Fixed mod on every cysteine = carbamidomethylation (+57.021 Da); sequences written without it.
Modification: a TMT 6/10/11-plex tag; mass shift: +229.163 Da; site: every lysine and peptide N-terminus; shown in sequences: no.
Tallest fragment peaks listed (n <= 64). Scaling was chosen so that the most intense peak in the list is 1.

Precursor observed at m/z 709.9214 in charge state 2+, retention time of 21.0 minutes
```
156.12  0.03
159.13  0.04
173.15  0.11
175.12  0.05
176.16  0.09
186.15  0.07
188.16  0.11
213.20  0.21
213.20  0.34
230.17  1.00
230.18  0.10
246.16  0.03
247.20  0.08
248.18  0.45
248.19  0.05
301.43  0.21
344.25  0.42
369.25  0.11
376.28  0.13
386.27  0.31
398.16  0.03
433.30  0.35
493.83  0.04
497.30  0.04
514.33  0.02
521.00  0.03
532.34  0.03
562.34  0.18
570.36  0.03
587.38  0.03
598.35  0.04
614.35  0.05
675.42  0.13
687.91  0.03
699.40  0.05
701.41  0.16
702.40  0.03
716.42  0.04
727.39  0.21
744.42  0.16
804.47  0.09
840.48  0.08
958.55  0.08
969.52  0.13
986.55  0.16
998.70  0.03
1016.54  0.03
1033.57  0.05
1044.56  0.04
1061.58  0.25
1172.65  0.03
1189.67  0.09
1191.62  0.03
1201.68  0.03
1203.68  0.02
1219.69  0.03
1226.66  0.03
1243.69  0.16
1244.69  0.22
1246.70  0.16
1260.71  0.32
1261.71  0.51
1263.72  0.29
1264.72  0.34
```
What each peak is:
cleaved tag	230.17
y1+	376.28
b1+	386.27
y2+	433.30
b2-NH3+	497.30
b2+	514.33
y3+	562.34
a3+	587.38
b3-NH3+	598.35
y4+	675.42
precursor-NH3++	701.41
a4+	716.42
b4-NH3+	727.39
b4+	744.42
y5+	804.47
b5-NH3+	840.48
a6+	958.55
b6-NH3+	969.52
b6+	986.55
y7-NH3+	1016.54
y7+	1033.57
Possible sequences:
1. RQTEIEGK: 99%
Chemical formula: C55[13C]8H109N15[15N]2O19
Calculated mass: 1417.8295 Da
Precursor error: -0.9 ppm
Explained intensity: 39%
Cleavages seen: 7 of 7
Protein: PALM2-AKAP2 fusion protein (Pakap, O54931)
Location: 20-27
Taxon: Mus musculus

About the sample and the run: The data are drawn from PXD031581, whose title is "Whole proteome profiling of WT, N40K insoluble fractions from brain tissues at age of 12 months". The biological source of the sample is Mus musculus. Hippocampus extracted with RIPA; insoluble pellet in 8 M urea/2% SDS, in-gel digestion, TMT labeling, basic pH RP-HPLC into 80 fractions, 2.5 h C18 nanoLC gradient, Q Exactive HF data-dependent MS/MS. The sample: run type: fraction series; material: hippocampus; time: 12 months of age; extract: RIPA-insoluble fraction (8 M urea, 2% SDS); tmt mix: wild type and N40K transgenic; fraction: 32. enzyme=trypsin. Precursors were fragmented using HCD; instrument: Q Exactive HF.